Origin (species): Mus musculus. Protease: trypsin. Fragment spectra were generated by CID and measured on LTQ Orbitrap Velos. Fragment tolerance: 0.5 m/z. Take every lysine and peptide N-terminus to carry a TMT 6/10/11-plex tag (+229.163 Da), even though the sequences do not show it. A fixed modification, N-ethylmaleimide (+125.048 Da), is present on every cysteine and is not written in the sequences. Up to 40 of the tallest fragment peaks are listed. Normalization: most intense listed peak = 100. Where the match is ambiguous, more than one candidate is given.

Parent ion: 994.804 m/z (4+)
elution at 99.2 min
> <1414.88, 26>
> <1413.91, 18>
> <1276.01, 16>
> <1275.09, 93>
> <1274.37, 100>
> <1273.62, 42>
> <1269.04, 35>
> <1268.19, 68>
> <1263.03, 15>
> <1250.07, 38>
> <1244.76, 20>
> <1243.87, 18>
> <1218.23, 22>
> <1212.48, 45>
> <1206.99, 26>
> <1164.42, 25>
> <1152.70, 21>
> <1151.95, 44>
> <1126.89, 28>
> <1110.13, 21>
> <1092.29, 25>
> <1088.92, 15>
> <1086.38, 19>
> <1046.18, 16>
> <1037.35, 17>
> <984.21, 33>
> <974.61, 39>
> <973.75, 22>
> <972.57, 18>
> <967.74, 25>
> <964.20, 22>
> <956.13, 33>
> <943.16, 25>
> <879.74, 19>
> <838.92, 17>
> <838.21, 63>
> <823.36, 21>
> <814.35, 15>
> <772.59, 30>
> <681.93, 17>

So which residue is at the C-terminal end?
Arginine (R).

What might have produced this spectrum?
IQELQSEKETLSTQLDLAETKAESEQLAR
Probability correct: 0.99
Close rivals: -

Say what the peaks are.
772.59  b_9^2
823.36  b_10^2 or b_5-H2O
838.21  y_13^2
879.74  b_11^2
943.16  y_15-H2O^2
973.75  b_13^2
1046.18  y_24^3
1088.92  y_25^3
1092.29  b_23^3
1110.13  y_18^2
1151.95  b_16^2
1206.99  b_26^3
1243.87  b_18^2
1268.19  b_28^3
1414.88  b_8